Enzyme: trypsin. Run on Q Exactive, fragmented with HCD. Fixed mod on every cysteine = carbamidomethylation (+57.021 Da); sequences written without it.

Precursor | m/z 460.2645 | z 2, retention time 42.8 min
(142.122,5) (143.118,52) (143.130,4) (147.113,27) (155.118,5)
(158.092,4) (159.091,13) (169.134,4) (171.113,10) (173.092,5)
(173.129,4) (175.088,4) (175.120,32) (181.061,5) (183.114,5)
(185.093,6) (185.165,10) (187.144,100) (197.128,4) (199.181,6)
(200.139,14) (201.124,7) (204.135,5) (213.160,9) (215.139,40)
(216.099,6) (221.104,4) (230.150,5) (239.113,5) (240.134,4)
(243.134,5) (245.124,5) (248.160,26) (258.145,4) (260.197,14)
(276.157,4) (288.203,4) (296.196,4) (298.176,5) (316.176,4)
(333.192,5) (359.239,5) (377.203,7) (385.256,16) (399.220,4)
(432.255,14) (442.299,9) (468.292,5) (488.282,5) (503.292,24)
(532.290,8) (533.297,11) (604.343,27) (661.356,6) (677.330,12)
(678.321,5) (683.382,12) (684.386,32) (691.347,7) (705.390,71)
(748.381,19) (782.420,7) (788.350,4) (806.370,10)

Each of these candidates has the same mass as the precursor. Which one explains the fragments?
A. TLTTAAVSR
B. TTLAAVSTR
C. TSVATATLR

A fits best. Matched b and y ion counts: 6 for A, 3 for B and 2 for C.

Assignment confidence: firm
Fragment assignments:
y1	175.120
y4	432.255
y5	503.292
y6	604.343
y7	705.390
b2	215.139
y1-NH3	158.092
y2-NH3	245.124
b2-H2O	197.128
b3-H2O	298.176
b4-H2O	399.220
a2	187.144
AV-CO internal	143.118
AV internal	171.113
TA internal	173.092
AVS-H2O internal	240.134
AVS internal	258.145